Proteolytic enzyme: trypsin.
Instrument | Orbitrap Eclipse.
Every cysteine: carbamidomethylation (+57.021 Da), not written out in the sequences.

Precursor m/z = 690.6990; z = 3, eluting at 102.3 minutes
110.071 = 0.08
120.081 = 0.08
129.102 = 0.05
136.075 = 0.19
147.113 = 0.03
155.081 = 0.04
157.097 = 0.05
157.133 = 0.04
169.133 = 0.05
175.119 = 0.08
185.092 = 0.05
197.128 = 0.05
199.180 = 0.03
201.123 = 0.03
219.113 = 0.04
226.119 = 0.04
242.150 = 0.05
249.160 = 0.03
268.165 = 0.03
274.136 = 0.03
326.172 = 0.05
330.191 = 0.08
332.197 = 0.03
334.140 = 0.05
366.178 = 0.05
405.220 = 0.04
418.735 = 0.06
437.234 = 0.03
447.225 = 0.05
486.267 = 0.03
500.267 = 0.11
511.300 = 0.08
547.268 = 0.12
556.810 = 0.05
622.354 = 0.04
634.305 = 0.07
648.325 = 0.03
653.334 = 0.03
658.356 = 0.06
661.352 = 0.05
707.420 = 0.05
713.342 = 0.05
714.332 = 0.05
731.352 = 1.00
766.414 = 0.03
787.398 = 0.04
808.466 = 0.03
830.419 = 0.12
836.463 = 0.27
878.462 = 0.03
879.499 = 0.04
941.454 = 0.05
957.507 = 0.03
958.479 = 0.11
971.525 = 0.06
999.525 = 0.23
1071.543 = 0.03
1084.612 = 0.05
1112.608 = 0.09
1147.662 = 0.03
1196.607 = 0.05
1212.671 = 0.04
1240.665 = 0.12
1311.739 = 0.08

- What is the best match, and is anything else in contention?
  #1 SRPGLPVEYLQVPSPSMGR 0.99

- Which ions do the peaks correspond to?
  y7 = 731.352 | b8 = 836.463 | b9 = 999.525 | immonium Y = 136.075 | y8 = 830.419 | y5 = 547.268 | b11 = 1240.665 | y9 = 958.479 | b9++ = 500.267 | b10 = 1112.608 | b5 = 511.300 | y1 = 175.119 | y6 = 634.305 | a9 = 971.525 | b8++ = 418.735 | int(PVE) = 326.172 | int(PS) = 185.092 | a10 = 1084.612 | y7++ = 366.178 | int(PS-CO) = 157.097 | y7-NH3 = 714.332 | y9-NH3 = 941.454 | b7 = 707.420 | int(PV) = 197.128 | y7-H2O = 713.342 | int(PV-CO) = 169.133 | b10++ = 556.810 | int(LQ) = 242.150 | a11 = 1212.671 | int(PG) = 155.081 | a8 = 808.466 | y5++ = 274.136 | int(PGL) = 268.165

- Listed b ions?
  b5, b7, b8, b9, b10 and b11.

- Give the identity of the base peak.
  The peak at m/z 731.352 is assigned to y7, which represents the last 7 residues (PSPSMGR), charge 1+.

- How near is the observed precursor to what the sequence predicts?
  Against the calculated m/z of 690.6982, the error is +1.1 ppm.

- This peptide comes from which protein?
  Diacylglycerol acyltransferase/mycolyltransferase Ag85B (fbpB, P9WQP1), residues 42 to 60; number of other genes with the same peptide: 1.